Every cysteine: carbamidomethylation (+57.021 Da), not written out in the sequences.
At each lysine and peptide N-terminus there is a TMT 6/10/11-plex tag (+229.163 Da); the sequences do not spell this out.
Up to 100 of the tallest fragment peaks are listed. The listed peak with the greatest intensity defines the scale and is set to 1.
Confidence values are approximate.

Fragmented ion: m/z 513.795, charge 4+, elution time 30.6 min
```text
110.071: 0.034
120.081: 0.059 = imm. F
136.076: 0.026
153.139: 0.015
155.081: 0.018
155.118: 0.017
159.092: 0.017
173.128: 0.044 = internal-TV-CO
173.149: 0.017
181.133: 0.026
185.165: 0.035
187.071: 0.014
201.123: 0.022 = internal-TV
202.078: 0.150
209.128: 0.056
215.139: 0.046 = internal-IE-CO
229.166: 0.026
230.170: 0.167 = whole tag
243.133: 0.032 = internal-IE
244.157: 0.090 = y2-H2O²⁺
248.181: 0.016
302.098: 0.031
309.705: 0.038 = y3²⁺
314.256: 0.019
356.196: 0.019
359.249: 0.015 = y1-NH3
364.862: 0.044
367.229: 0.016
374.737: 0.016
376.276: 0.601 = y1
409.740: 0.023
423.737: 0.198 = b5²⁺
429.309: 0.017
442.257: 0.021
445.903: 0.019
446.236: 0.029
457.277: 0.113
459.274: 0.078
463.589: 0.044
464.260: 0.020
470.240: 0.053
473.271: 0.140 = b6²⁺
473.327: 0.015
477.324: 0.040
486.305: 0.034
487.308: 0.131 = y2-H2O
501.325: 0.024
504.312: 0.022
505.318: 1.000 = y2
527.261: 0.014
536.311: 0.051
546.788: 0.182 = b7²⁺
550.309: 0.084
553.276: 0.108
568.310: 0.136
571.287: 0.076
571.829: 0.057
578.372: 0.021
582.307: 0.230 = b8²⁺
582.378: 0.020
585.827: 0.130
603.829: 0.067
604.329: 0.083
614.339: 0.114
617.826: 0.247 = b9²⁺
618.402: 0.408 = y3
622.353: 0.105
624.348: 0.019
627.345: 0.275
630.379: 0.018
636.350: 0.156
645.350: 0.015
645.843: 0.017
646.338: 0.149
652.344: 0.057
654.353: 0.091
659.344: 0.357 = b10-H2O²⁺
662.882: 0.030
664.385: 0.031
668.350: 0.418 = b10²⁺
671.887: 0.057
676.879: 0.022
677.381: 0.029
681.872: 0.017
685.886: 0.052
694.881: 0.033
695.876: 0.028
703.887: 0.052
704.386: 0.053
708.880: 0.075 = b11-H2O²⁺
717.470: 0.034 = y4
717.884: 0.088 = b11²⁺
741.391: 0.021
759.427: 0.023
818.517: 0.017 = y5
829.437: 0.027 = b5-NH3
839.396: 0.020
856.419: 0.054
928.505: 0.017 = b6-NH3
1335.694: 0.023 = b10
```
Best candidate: FTRPDVM[+15.9949]AATVIEK
Posterior probability: 99%
Modifications: oxidation on M7
Formula: C86[13C]8H156N20[15N]2O26S
Calculated mass: 2051.1491 Da
Bonds covered: 9 of 13
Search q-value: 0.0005
Observed mass: 2051.151 Da
Residues the ladder does not order: F1-D5

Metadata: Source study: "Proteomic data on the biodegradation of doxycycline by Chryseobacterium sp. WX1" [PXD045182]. Sample origin: Chryseobacterium sp. P567. Sample conditions: strain: WX1; material: cells; time: 24 h; medium: doxycycline degradation medium. Peptides were produced with trypsin as the protease. Fragmentation was carried out by HCD, with Orbitrap Exploris 480 as the instrument.